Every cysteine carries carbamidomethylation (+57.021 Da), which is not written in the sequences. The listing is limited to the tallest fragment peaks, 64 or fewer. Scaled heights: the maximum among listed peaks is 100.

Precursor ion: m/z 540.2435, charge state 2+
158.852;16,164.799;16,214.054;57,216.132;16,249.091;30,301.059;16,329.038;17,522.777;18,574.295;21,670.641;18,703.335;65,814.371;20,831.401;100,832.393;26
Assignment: TM[+15.9949]QENSTPR
Assignment confidence: 0.90
Modified residues: oxidation on M2
Precursor error: +1.0 ppm
Matched intensity: 54%
Source protein: Complement C1s subcomponent (C1S, P09871)
Position in protein: 678-686
Taxon: Homo sapiens
Assignments: 831.401 = y7, 703.335 = y6, 249.091 = b2, 574.295 = y5, 814.371 = y7-NH3

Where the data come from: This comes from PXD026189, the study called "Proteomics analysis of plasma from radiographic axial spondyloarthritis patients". The sample material stems from Homo sapiens. The sample: material: depleted plasma; time: baseline; treatment: none (pre-treatment); clinical group: axial spondyloarthritis, responder. Digestion was done with trypsin. The mass spectrometer was Q Exactive HF.